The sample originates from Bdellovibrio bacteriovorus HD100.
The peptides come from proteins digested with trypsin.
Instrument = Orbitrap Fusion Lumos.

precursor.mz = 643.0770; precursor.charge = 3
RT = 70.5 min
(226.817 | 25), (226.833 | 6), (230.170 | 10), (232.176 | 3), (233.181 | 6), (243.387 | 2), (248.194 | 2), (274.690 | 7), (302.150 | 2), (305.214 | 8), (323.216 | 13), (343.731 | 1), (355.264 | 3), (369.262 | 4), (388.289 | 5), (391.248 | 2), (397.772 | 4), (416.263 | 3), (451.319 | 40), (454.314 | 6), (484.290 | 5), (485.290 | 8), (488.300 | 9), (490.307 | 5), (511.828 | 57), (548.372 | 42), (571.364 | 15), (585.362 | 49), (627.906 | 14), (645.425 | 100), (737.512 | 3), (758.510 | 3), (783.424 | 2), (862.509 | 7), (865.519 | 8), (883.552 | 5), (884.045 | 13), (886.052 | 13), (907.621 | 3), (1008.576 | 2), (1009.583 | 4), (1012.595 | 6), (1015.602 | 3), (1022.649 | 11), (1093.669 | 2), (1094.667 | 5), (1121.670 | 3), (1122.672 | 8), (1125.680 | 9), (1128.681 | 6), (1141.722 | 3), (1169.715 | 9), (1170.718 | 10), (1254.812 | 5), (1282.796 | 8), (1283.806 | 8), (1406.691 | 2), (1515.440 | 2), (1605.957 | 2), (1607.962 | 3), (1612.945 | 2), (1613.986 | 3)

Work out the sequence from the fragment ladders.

Precursor m/z = 643.0770, charge = 3+, neutral mass = 1926.209 Da.

y ions read from the C-terminal end; the starting point is water plus a proton (19.018):
y1 451.319: +432.301 = K(+304.21)
y2 548.372: +97.053 = P
y3 645.425: +97.053 = P
y4 758.510: +113.085 = L/I
Remaining mass between the last y ion and MH+: 1168.71 = a stretch that the mass alone does not identify

b series from the N-terminal end, starting value H+ (1.007):
b1 737.512: +736.505 = K(+304.21) with the terminal +304.21
b3 907.621: +170.109 = a gap, perhaps A + V, or G + L/I
b4 1022.649: +115.028 = D
b5 1169.715: +147.066 = F
b6 1282.796: +113.081 = L/I
Subtracting water and the last b ion from MH+: 626.41 = a stretch that the mass alone does not identify

Sequence with mass gaps: (tmtpro)-K(tmtpro){170.109}DFLPPK(tmtpro). I and L are not distinguished.

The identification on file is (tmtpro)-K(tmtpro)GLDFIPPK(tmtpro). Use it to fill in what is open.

170.109: GL, 170.106 by calculation
Whole peptide: calculated 1926.212 Da, measured 1926.209.

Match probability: 99%
Identified fragments: 274.690 -> y2++, 305.214 -> tag ion, 323.216 -> y3++, 369.262 -> b1++, 397.772 -> b2++, 451.319 -> y1, 454.314 -> b3++, 511.828 -> b4++, 548.372 -> y2, 585.362 -> b5++, 645.425 -> y3, 737.512 -> b1, 758.510 -> y4, 907.621 -> b3, 1022.649 -> b4, 1141.722 -> a5, 1169.715 -> b5, 1170.718 -> b5 isotope, 1254.812 -> a6, 1282.796 -> b6, 1283.806 -> b6 isotope